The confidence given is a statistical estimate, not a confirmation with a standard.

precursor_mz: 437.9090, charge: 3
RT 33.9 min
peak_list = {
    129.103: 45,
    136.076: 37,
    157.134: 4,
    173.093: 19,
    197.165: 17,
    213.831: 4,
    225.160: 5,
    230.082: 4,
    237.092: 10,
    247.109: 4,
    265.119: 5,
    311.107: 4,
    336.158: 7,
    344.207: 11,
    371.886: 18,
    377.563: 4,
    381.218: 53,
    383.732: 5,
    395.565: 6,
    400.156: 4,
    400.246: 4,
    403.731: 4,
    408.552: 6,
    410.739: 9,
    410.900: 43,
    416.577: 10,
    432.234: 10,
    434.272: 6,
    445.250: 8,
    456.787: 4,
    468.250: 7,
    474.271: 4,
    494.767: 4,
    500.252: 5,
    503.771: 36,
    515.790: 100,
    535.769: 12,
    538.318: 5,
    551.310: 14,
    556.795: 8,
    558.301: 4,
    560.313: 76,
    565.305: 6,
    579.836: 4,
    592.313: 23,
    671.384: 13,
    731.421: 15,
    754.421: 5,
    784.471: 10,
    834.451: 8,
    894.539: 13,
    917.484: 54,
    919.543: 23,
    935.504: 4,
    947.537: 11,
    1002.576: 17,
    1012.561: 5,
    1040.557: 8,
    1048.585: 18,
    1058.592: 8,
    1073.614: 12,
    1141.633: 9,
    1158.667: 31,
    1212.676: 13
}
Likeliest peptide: KLADRSKIYM[Oxidation]A
Confidence: 99%
Modifications: oxidation on M10 | Molecular formula: C57H98N16O17S | Error: +2.7 ppm | Bonds covered: 7 of 10 | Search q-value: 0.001 | Protein match: Sulfhydryl oxidase 1 (QSOX1, O00391) | Species: Homo sapiens | Precursor neutral mass: 1310.705 Da
What each peak is:
- immonium Y, 136.08
- y2-CH4SO, 173.09
- b2-NH3, 225.16
- y2, 237.09
- y3-CH4SO, 336.16
- y3, 400.16
- b7^2+, 400.25
- parent-CH4SO^3+, 416.58
- parent-NH3^3+, 432.23
- b8^2+, 456.79
- y8-CH4SO^2+, 468.25
- y8^2+, 500.25
- y9-CH4SO^2+, 503.77
- y9^2+, 535.77
- b9^2+, 538.32
- y10-CH4SO^2+, 560.31
- y10^2+, 592.31
- b6, 671.38
- y8-CH4SO, 935.50
- b10-CH4SO, 1158.67

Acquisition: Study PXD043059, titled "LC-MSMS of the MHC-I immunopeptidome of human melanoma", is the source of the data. Organism: Homo sapiens. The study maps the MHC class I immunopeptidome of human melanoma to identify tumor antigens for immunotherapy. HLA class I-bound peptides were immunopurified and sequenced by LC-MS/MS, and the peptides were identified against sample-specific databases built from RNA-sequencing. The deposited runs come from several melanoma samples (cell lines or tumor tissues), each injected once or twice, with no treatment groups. Recorded for this sample: extract: MHC class I immunoprecipitated peptides. Which protease was used? None; the peptides were measured undigested. Tandem mass spectra were obtained on orbitrap.